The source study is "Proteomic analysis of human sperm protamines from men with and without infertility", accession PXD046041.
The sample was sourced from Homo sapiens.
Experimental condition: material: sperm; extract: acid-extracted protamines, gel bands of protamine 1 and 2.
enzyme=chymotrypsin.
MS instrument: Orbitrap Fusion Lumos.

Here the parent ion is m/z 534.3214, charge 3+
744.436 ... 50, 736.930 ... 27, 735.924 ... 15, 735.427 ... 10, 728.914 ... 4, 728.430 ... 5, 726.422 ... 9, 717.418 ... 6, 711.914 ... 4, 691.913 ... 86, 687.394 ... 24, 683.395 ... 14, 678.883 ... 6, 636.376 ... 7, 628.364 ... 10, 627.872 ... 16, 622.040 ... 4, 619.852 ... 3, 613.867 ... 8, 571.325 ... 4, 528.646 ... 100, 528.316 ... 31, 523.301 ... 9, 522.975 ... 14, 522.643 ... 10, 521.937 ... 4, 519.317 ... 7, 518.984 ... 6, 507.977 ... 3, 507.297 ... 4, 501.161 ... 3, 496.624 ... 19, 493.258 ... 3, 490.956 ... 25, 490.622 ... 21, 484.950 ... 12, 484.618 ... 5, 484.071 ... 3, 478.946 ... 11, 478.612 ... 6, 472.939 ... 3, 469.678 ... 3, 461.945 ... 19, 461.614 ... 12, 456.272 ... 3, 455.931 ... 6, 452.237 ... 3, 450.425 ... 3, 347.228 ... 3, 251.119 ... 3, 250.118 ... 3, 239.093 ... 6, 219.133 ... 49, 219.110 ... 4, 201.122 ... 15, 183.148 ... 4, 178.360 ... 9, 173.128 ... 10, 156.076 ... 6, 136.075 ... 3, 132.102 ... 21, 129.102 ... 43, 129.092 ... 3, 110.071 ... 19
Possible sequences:
- KVKSREREQIKSL (confident)
Modifications: none | Molecular formula: C68H125N23O21 | Theoretical neutral mass: 1599.9420 Da | Precursor mass error: +0.2 ppm | Bonds covered: 8 of 12 | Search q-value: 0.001 | From protein: Keratin, type II cytoskeletal 1 (KRT1, P04264) | Precursor neutral mass: 1599.942 Da
Peak annotations:
132.102,y1
201.122,y2-H2O
219.133,y2
347.228,y3
507.297,b8++
528.316,p-H2O+++
528.646,p-NH3+++
571.325,b9++
627.872,b10++
678.883,y11-NH3++
683.395,b11-NH3++
687.394,y11++
691.913,b11++
717.418,y6
726.422,b12-H2O++
735.427,b12++
735.924,b12++ isotope
736.930,y12++